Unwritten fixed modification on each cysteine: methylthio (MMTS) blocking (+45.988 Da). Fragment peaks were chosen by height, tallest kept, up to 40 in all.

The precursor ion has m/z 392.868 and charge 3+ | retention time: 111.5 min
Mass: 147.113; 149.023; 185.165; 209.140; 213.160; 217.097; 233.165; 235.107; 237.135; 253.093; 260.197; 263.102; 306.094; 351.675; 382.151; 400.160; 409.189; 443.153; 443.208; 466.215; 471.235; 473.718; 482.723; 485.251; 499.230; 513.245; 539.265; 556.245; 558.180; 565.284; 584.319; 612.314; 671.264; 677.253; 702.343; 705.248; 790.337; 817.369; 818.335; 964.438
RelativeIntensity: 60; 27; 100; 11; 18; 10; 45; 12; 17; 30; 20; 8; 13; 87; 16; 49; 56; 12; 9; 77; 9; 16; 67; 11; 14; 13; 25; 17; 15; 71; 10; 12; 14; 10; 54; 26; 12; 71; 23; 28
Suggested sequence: VLFDHVGCLK
Reliability: very strong
PTMs: only the fixed ones | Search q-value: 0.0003 | Source protein: DNA topoisomerase 2-alpha (Top2a, Q01320) | Residues: 1000-1009 | Taxon: Mus musculus | Measured neutral mass: 1175.582 Da | Specificity: one end was not made by the enzyme | Stretches of unproven order: G7-C8
Labelled peaks: 147.113: y1 | 185.165: a2 | 209.140: internal HV-CO | 213.160: b2 | 235.107: internal FD-CO | 237.135: internal HV | 253.093: internal DH | 260.197: y2 | 263.102: internal FD | 306.094: internal VGC | 351.675: y6^2 | 400.160: internal FDH | 443.153: internal HVGC | 466.215: y4 | 473.718: y8-H2O^2 | 482.723: y8^2 | 499.230: internal FDHV | 513.245: internal LFDH | 539.265: y9^2 | 565.284: y5 | 584.319: a5 | 612.314: b5 | 702.343: y6 | 817.369: y7 | 964.438: y8

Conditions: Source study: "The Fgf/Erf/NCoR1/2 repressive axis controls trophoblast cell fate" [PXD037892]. Species sampled: Mus musculus. The protein sample was treated with trypsin for digestion. Peptides were fragmented with HCD.